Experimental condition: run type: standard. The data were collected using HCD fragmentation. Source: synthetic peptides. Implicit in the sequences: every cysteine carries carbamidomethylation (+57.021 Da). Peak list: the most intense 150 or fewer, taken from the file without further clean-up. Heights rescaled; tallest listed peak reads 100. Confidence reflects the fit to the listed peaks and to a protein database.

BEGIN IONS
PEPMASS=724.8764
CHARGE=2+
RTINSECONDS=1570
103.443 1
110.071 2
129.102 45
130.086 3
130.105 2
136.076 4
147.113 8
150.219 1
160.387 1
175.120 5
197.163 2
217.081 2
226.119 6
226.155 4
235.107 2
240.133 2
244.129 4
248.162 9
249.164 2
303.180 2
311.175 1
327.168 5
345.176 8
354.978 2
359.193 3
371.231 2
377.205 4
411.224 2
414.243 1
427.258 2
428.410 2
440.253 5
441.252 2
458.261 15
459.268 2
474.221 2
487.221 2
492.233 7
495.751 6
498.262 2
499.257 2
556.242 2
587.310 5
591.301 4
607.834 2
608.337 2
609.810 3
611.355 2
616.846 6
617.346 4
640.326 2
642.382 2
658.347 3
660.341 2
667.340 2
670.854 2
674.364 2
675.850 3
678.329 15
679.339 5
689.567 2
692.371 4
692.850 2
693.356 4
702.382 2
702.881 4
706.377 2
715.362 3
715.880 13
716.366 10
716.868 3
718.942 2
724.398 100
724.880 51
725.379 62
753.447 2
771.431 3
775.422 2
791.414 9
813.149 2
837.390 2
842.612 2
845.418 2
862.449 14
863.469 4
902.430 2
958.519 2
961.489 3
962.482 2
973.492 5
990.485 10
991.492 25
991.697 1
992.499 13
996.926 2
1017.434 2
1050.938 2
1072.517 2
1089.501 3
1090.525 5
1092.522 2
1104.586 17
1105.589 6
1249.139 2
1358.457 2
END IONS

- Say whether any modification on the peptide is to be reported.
  No, none to report.

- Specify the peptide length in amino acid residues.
  Its length is 13 residues.

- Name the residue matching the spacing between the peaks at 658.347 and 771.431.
  Gap: 113.084 | Match: leucine or isoleucine (L/I) | Residue mass: 113.084

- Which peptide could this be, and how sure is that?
  TDKIEAISVDETK
Confidence in the match: 0.99

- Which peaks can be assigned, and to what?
  y1: 147.11
y2: 248.16
y3: 377.21
y4: 492.23
y5: 591.30
y6: 678.33
y7: 791.41
y8: 862.45
y9: 991.49
y10: 1104.59
y11++: 616.85
y12++: 674.36
b2: 217.08
b3: 345.18
b4: 458.26
b5: 587.31
b6: 658.35
b7: 771.43
y1-H2O: 129.10
y1-NH3: 130.09
y3-H2O: 359.19
y4-H2O: 474.22
y8-NH3: 845.42
y9-H2O: 973.49
y11-H2O++: 607.83
y11-NH3++: 608.34
b3-H2O: 327.17
b4-H2O: 440.25
b6-H2O: 640.33
precursor-H2O++: 715.88
precursor-NH3++: 716.37
precursor++: 724.88
int(DK): 244.13
int(KIE): 371.23
int(IEAI): 427.26
y1-H2O iso1: 130.11
y2 iso1: 249.16
b4 iso1: 459.27
y11++ iso1: 617.35
y6 iso1: 679.34
precursor-NH3++ iso1: 716.87
precursor++ iso1: 725.38
y9 iso1: 992.50
y10 iso1: 1105.59